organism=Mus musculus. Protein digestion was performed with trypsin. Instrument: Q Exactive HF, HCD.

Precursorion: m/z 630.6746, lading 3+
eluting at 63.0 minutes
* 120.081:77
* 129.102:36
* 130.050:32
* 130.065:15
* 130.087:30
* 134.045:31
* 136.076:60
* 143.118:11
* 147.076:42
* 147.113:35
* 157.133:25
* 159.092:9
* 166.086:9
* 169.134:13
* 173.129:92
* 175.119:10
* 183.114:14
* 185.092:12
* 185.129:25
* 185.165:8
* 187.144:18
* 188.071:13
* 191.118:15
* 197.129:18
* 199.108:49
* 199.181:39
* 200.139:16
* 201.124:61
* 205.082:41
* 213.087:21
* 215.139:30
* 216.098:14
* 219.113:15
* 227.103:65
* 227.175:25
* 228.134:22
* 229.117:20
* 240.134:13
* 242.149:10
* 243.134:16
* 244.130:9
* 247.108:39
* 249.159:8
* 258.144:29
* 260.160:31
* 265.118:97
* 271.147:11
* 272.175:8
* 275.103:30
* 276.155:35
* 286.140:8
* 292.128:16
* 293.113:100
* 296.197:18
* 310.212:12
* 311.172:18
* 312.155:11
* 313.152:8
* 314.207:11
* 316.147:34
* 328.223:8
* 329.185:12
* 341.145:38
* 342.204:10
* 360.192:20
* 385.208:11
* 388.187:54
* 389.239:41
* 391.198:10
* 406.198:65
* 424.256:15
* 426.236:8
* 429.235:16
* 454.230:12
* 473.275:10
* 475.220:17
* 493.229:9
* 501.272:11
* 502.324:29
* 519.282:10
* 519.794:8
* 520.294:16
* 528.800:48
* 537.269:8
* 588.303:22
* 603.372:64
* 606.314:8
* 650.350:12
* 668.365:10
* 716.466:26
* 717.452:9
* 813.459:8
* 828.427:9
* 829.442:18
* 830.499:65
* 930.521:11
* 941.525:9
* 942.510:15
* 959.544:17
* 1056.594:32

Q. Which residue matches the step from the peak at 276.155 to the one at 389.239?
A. The residue matching the gap of 113.084 is leucine or isoleucine (L/I), residue mass 113.084.

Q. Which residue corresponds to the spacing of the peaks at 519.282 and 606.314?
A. A residue mass of 87.032, that of serine (S), matches the observed gap of 87.032.

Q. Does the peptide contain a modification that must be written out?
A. The answer is no.

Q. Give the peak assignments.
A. y(1) 147.113; y(2) 276.155; y(3) 389.239; y(4) 502.324; y(5) 603.372; y(7) 830.499; y(8) 959.544; y(9) 1056.594; y(9)^2 528.800; b(2) 293.113; b(3) 406.198; b(4) 519.282; b(5) 606.314; y(1)-H2O 129.102; y(1)-NH3 130.087; y(2)-H2O 258.144; y(8)-H2O 941.525; y(8)-NH3 942.510; y(9)-H2O^2 519.794; b(2)-H2O 275.103; b(3)-H2O 388.187; b(4)-H2O 501.272; b(5)-H2O 588.303; a(2) 265.118; internal LIS-H2O 296.197; internal LTL-H2O 310.212; internal NLT-H2O 311.172; internal LIS 314.207; internal LTL 328.223; internal NLT 329.185; internal PEN 341.145; internal ISLD 429.235; internal PENL 454.230; internal PENLTL 668.365; immonium Y 136.076

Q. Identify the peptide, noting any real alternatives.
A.
  EYLISLDPENLTLLEK (very strong)

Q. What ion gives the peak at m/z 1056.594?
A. The peak at m/z 1056.594 is assigned to y(9), which represents the last 9 residues (PENLTLLEK), charge 1+.

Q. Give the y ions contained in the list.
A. y1, y2, y3, y4, y5, y7, y8 and y9.